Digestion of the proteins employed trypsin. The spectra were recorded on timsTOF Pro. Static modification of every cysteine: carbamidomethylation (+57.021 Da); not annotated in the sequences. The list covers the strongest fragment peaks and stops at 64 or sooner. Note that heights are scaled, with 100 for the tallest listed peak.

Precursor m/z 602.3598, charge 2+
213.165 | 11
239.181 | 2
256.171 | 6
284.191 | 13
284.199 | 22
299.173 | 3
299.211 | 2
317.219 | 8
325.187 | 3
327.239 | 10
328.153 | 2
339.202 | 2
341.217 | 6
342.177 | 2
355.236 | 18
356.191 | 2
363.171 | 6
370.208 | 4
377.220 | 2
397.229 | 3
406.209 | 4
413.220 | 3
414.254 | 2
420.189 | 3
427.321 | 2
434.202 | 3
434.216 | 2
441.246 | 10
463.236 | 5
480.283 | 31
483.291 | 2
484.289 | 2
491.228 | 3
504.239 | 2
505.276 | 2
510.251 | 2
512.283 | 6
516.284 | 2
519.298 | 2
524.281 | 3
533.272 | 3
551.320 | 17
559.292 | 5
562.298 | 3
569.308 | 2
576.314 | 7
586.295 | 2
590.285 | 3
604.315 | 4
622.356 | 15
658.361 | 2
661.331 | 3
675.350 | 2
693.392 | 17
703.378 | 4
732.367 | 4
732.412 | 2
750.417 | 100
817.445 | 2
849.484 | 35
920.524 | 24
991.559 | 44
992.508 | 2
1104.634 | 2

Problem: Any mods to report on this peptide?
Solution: No modification to report.

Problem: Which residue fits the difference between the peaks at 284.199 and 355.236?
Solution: Here the gap is 71.037, a match for alanine (A) with its residue mass of 71.037.

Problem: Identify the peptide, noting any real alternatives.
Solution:
- VLAAVGAAAYGIK: almost certain

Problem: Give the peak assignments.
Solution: {"b3": 284.199, "int AAVG": 299.173, "y3": 317.219, "a4": 327.239, "b4": 355.236, "y4": 480.283, "y5": 551.320, "y6": 622.356, "y7": 693.392, "y8": 750.417, "y9": 849.484, "y10": 920.524, "y11": 991.559, "y12": 1104.634}